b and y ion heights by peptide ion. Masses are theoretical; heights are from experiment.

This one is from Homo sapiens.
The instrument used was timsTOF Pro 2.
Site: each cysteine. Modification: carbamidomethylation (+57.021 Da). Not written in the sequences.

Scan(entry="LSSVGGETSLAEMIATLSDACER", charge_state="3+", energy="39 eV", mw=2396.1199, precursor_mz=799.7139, mz=np.array([737.29, 1131.55, 650.26, 850.37, 931.47, 535.23, 425.69, 790.38, 951.42, 633.79, 1022.46]), intensity=np.array([100, 87, 77, 70, 68, 60, 58, 58, 58, 52, 51]), label=["y6", "b12", "y5", "y7", "b10", "y4", "y7++", "y14++", "y8", "y11++", "y9"])

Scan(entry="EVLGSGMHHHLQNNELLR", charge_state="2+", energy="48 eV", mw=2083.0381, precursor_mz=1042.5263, mz=np.array([886.47, 811.38, 948.44, 674.32, 401.29, 758.42, 1410.73, 1136.62, 1085.49]), intensity=np.array([100, 53, 41, 36, 35, 33, 27, 20, 15]), label=["y7", "b8", "b9", "b7", "y3", "y6", "y11", "y9", "b10"])

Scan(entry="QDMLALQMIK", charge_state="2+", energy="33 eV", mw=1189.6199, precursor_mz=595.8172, mz=np.array([703.42, 800.40, 244.09, 488.22, 632.38, 375.13, 947.54, 816.50, 391.24, 1062.57, 519.30]), intensity=np.array([100, 73, 71, 69, 59, 43, 41, 31, 29, 24, 22]), label=["y6", "b7", "b2", "b4", "y5", "b3", "y8", "y7", "y3", "y9", "y4"])

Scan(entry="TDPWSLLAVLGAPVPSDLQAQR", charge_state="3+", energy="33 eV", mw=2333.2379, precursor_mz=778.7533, mz=np.array([591.32, 457.74, 500.21, 1110.59, 817.42, 555.80, 914.47, 813.41, 1013.54, 700.33, 1224.66, 884.45]), intensity=np.array([100, 93, 79, 63, 60, 59, 55, 54, 53, 33, 29, 16]), label=["y11++", "y8++", "b4", "y10", "y7", "y10++", "y8", "b7", "y9", "b6", "b12", "b8"])

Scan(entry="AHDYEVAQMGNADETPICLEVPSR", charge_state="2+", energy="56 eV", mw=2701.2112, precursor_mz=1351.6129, mz=np.array([860.43, 616.24, 359.20, 700.40, 715.30, 1171.61, 1045.44]), intensity=np.array([100, 89, 87, 75, 69, 64, 53]), label=["y7", "b5", "y3", "y6", "b6", "y10", "b9"])

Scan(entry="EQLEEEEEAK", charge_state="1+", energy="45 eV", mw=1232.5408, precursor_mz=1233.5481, mz=np.array([258.11, 1104.51, 605.28, 976.45, 1016.41]), intensity=np.array([100, 67, 55, 39, 16]), label=["b2", "y9", "y5", "y8", "b8"])

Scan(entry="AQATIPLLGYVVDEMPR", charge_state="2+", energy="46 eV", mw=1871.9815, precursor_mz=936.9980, mz=np.array([271.14, 485.27, 746.35, 372.19, 1388.72, 532.25, 845.42, 1065.50, 1008.48]), intensity=np.array([100, 73, 58, 56, 54, 49, 42, 42, 40]), label=["b3", "b5", "y6", "b4", "y12", "y4", "y7", "y9", "y8"])

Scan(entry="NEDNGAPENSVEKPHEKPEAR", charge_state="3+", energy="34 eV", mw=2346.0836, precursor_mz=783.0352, mz=np.array([482.25, 546.30, 760.89, 1052.51, 601.22, 937.97, 359.12, 873.94, 994.99, 963.50, 729.39, 530.18]), intensity=np.array([100, 59, 50, 44, 42, 39, 36, 33, 33, 28, 17, 14]), label=["y8++", "y9++", "y13++", "y19++", "b6", "y17++", "b3", "y15++", "y18++", "y8", "y6", "b5"])

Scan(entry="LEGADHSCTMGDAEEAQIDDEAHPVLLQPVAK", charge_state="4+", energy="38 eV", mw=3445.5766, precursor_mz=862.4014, mz=np.array([886.98, 623.28, 637.74, 964.62, 987.02, 651.38, 1274.48, 673.26, 1051.54, 414.27, 766.41, 1087.06, 870.34, 922.50, 708.90, 971.39, 312.14, 1173.08, 1172.71, 768.50, 822.95, 737.78, 655.41, 1073.42, 1101.68]), intensity=np.array([100, 76, 56, 51, 49, 49, 47, 45, 44, 44, 43, 41, 41, 41, 40, 40, 37, 33, 31, 31, 25, 15, 10, 9, 9]), label=["y16++", "b6", "b12++", "y9", "y18++", "y12++", "b12", "b13++", "y19++", "y4", "y14++", "y20++", "b8", "y17++", "y13++", "b9", "b6++", "y22++", "y11", "y7", "y15++", "b14++", "y6", "b20++", "y10"])

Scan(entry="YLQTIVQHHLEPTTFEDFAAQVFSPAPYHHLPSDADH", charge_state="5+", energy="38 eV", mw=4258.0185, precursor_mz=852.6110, mz=np.array([1136.06, 772.35, 1235.61, 754.34, 514.73, 831.44, 1171.58, 895.42, 1100.54, 728.83, 1027.00, 904.97, 845.88, 641.25, 959.45]), intensity=np.array([100, 91, 79, 75, 72, 58, 53, 52, 52, 43, 43, 42, 39, 38, 13]), label=["b19++", "y14++", "b21++", "y7", "y9++", "b14++", "b20++", "y16++", "b18++", "y13++", "b17++", "b15++", "y15++", "y6", "y17++"])

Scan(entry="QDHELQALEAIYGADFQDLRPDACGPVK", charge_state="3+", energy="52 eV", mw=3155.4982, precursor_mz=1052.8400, mz=np.array([510.19, 1047.01, 1111.53, 843.40, 556.80, 1324.16, 1064.50, 1267.62, 770.38, 873.42, 751.34, 381.15, 901.42, 954.95, 568.27, 822.37, 678.34, 1112.59, 935.46, 623.28, 631.32, 1135.54]), intensity=np.array([100, 81, 77, 75, 74, 69, 68, 62, 61, 61, 59, 58, 52, 49, 44, 44, 41, 40, 36, 35, 17, 5]), label=["b4", "y19++", "y20++", "y8", "y10++", "y24++", "b9", "y23++", "b14++", "y16++", "b6", "b3", "b16++", "y17++", "b10++", "b7", "y12++", "y10", "b8", "b5", "y6", "b10"])